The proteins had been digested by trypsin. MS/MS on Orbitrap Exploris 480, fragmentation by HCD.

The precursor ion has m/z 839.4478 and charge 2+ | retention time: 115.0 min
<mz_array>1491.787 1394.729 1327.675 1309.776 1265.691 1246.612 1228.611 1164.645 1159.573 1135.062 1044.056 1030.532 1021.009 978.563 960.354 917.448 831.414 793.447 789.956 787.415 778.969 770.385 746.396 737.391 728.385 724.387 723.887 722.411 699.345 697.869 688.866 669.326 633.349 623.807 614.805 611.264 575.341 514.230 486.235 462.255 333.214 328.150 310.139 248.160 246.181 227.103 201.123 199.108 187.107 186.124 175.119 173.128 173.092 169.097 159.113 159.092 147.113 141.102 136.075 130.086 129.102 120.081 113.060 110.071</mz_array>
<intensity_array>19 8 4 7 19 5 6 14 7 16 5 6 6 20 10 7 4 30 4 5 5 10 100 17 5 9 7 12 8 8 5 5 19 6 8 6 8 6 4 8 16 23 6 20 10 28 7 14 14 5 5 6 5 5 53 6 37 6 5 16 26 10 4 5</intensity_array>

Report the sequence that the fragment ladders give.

Converting the precursor at m/z 839.4478 (2+) to neutral mass gives 1676.881 Da.

With water plus a proton (19.018) as the starting point, the y ladder from the C-terminus reads:
y1 147.113: +128.095 = K
y2 246.181: +99.068 = V
y3 333.214: +87.033 = S
y4 462.255: +129.041 = E
y5 575.341: +113.086 = L/I
y6 722.411: +147.070 = F
y7 793.447: +71.036 = A
y8 978.563: +185.116 = K(+57.02)
y9 1164.645: +186.082 = W
y10 1265.691: +101.046 = T
y11 1394.729: +129.038 = E
y12 1491.787: +97.058 = P
Taking the last y ion from MH+ leaves 186.10 = a gap consistent with S + V

These singly charged ions give only part of the sequence: [186.10]PETWK[Carbamidomethyl]AFLESVK. Read L as L or I.

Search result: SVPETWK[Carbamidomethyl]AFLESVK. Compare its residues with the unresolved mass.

186.10 Da is SV, whose residues add up to 186.100.
Peptide mass: 1676.877 Da (calculated).

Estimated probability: 0.90
Fragment annotation: 120.081 = imm. F, 129.102 = y1-H2O, 130.086 = y1-NH3, 147.113 = y1, 159.092 = imm. W, 159.113 = a2, 169.097 = b2-H2O, 187.107 = b2, 199.108 = int PE-CO, 227.103 = int PE, 246.181 = y2, 310.139 = int PET-H2O, 328.150 = int PET, 333.214 = y3, 462.255 = y4, 514.230 = int PETW, 575.341 = y5, 633.349 = y10++, 688.866 = y11-H2O++, 697.869 = y11++, 699.345 = int PETWK[Carbamidomethyl], 722.411 = y6, 737.391 = y12-H2O++, 746.396 = y12++, 770.385 = int PETWK[Carbamidomethyl]A, 787.415 = y13-NH3++, 793.447 = y7, 978.563 = y8, 1164.645 = y9, 1265.691 = y10, 1327.675 = b11-H2O, 1394.729 = y11, 1491.787 = y12